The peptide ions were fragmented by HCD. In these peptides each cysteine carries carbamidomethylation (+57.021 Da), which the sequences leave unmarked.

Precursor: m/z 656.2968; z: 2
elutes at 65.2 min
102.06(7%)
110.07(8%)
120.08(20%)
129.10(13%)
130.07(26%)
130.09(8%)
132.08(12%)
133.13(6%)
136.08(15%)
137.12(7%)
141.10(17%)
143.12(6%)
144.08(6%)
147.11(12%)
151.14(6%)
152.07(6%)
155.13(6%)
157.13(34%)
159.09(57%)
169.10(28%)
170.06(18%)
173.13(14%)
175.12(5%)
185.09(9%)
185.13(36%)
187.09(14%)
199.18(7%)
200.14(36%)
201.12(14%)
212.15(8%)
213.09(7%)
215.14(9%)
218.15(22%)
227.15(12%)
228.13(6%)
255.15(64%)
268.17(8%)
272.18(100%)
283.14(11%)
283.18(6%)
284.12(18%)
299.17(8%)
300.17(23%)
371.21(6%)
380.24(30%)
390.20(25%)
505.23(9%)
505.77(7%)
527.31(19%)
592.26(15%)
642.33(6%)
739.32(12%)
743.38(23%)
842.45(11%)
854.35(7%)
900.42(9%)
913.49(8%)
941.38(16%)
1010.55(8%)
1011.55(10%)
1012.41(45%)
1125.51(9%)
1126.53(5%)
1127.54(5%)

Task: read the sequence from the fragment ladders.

The neutral mass calculated from the precursor m/z 656.2968 and charge 2+ is 1310.579 Da.

y fragments, read from the C-terminus, starting with one water and one proton (19.018):
y1 147.11: +128.09 = K
y2 218.15: +71.04 = A
y4 390.20: +172.05 = a gap that could be D + G
y5 505.23: +115.03 = D
y6 592.26: +87.03 = S
y7 739.32: +147.06 = F
y8 854.35: +115.03 = D
y9 941.38: +87.03 = S
y10 1012.41: +71.03 = A
y11 1125.51: +113.10 = L/I
Beyond the last y ion, up to the whole peptide (MH+): 186.08 = W

b-ion ladder, read starting at the N-terminus, from a single proton (1.007):
b2 300.17: +299.16 = a gap that could be L/I + W
b3 371.21: +71.04 = A

These singly charged ions give only part of the sequence: WLASDFSD{172.05}AK. L = Leu or Ile.

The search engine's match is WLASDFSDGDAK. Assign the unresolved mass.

172.05: GD, 172.048 by calculation
Peptide mass: 1310.578 Da (calculated).

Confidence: secure, 99%
Matched peaks:
147.11  y1
218.15  y2
390.20  y4
505.23  y5
592.26  y6
739.32  y7
854.35  y8
941.38  y9
1012.41  y10
1125.51  y11
300.17  b2
371.21  b3
129.10  y1-H2O
130.09  y1-NH3
201.12  y2-NH3
272.18  a2
120.08  F immonium
159.09  W immonium